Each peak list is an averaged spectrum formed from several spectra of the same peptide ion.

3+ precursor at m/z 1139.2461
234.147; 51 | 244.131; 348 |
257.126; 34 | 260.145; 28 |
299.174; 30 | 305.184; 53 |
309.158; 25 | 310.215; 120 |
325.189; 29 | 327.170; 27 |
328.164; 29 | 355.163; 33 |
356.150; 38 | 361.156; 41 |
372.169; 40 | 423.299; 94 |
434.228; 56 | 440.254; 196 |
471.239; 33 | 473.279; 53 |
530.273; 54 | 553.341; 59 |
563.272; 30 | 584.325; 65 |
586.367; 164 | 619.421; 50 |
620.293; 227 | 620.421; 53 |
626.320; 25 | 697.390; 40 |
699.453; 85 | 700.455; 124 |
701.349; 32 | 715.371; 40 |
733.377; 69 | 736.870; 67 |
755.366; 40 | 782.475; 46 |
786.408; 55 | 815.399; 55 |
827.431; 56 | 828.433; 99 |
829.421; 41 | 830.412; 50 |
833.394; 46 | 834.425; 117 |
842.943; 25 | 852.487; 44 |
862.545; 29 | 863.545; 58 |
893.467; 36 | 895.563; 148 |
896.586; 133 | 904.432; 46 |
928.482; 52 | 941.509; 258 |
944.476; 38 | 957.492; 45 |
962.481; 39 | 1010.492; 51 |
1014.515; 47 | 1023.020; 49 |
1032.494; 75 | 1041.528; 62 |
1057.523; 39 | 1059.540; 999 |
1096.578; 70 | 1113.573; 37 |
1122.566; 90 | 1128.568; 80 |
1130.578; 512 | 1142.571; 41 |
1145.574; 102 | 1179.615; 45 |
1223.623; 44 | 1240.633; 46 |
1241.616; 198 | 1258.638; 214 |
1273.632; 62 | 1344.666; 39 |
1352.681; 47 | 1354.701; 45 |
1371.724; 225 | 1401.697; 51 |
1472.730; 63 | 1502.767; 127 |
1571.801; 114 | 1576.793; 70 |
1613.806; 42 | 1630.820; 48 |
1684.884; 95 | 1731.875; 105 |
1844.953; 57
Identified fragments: 234.15 y2, 305.18 y3, 434.23 y4, 563.27 y5, 620.29 y6, 733.38 y7, 834.43 y8, 962.48 y9, 1059.54 y10, 530.27 y10++, 1130.58 y11, 1258.64 y12, 1371.72 y13, 1502.77 y14, 1630.82 y15, 1731.88 y16, 1844.95 y17, 833.39 b7, 904.43 b8, 1032.49 b9, 1145.57 b10, 1273.63 b11, 1401.70 b12, 701.35 b12++, 1472.73 b13, 736.87 b13++, 1571.80 b14, 786.41 b14++, 1684.88 b15, 842.94 b15++, 893.47 b16++, 957.49 b17++, 1023.02 b18++, 715.37 y7-H2O, 944.48 y9-H2O, 1041.53 y10-H2O, 1240.63 y12-H2O, 1241.62 y12-NH3, 1354.70 y13-NH3, 1613.81 y15-NH3, 1014.52 b18-NH3++, 257.13 QQ internal, 260.15 MK internal, 299.17 QAV internal, 309.16 PQT-H2O internal, 327.17 PQT internal, 328.16 QQA internal, 356.15 PEE internal, 361.16 TQM internal, 440.25 PQTL internal, 626.32 PQTLGE internal
ID: AMKPEEFAQIQQAVITQMLQAPQTLGEEASK
Certainty: 0.99
Modified residues: none

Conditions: The sample derives from Escherichia coli. Fragmentation technique: HCD.